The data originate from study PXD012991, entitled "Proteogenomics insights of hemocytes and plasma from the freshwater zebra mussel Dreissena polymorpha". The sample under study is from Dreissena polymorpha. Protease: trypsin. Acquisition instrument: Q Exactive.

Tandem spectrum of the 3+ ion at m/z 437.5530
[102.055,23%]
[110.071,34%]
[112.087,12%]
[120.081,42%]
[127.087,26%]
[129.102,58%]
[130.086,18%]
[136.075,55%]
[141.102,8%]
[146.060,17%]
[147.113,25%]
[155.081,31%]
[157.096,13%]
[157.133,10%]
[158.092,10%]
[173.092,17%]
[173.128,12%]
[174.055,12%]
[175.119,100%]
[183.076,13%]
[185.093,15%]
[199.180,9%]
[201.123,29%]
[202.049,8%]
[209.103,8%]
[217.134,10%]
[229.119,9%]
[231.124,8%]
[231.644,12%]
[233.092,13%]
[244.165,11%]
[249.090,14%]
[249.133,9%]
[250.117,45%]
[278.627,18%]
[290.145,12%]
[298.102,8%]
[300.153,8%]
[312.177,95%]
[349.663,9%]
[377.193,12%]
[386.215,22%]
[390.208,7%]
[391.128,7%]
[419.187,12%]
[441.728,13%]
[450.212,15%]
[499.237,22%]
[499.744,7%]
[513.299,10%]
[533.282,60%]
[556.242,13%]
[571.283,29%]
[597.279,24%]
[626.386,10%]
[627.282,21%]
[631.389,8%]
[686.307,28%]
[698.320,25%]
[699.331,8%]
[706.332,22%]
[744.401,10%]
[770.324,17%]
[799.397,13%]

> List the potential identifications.
* EALDALRDDHR	near certain

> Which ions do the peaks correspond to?
m/z 102.06: a1
m/z 110.07: H immonium
m/z 112.09: R-17 immonium
m/z 158.09: y1-17
m/z 173.09: a2
m/z 175.12: y1
m/z 183.08: b2-18
m/z 300.15: int(ALD)
m/z 312.18: y2
m/z 349.66: y5^2
m/z 441.73: y7^2
m/z 499.24: y8^2
m/z 698.32: y5

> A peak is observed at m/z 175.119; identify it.
The identity of the m/z 175.119 peak is y1: the last residue (R), charge 1+.

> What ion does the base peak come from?
m/z 175.119 is due to y1, that is, the last residue (R), charge 1+.